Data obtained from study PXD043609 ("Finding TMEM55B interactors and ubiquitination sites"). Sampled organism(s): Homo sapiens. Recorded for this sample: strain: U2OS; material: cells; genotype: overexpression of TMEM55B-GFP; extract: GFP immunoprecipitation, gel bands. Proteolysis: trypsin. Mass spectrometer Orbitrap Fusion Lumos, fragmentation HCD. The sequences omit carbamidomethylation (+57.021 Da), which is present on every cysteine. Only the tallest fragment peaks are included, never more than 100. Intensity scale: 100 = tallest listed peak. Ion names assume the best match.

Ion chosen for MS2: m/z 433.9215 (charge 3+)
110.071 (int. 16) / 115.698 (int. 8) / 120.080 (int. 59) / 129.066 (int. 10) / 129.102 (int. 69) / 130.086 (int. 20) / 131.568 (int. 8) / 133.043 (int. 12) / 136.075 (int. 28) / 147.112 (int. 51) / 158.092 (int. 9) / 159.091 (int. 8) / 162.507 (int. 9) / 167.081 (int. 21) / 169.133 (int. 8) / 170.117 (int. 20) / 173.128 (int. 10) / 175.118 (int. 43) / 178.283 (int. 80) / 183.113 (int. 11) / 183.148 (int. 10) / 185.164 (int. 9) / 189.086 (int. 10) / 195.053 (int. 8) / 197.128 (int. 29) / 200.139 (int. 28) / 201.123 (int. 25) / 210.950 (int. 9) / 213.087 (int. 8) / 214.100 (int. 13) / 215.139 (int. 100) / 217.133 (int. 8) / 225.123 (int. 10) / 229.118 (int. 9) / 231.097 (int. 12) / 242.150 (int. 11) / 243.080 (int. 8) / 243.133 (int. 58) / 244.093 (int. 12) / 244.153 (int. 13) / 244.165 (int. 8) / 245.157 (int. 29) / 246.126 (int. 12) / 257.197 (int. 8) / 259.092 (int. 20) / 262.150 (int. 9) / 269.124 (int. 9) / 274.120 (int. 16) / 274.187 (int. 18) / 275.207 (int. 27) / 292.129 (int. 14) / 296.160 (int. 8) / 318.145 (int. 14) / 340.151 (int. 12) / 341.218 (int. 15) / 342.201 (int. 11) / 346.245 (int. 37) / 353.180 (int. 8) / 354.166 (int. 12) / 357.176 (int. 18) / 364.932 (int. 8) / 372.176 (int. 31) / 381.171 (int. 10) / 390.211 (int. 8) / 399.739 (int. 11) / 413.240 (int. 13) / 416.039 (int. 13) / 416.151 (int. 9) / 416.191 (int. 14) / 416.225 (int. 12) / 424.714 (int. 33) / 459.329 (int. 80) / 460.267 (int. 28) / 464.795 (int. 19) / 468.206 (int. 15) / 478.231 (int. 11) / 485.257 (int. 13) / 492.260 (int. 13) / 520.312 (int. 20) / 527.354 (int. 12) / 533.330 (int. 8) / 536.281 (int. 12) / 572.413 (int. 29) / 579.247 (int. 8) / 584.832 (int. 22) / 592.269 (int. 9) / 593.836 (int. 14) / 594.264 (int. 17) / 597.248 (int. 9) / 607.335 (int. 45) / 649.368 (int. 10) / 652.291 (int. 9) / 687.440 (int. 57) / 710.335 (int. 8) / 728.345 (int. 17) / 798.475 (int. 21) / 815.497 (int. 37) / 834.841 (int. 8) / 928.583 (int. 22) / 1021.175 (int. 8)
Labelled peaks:
mz,ion
147.11,y1 +K
275.21,y2 +K
346.25,y3 +A
459.33,y4 +L
572.41,y5 +I
687.44,y6 +D
815.50,y7 +Q
928.58,y8 +L
464.80,y8^2
593.84,y10^2 +EE
243.13,b2 +LE
372.18,b3 +E
485.26,b4 +L
728.35,b6 +QD
129.10,y1-H2O
130.09,y1-NH3
257.20,y2-H2O
798.48,y7-NH3
399.74,y7-NH3^2
520.31,y9-H2O^2
584.83,y10-H2O^2
225.12,b2-H2O
354.17,b3-H2O
710.34,b6-H2O
215.14,a2
342.20,DIL internal
357.18,LQD internal
413.24,DILA internal
First choice: LEELQDILAKK - very strong
Calculated monoisotopic mass: 1298.7446 Da | Intensity explained: 43% | Bonds covered: 10 of 10 | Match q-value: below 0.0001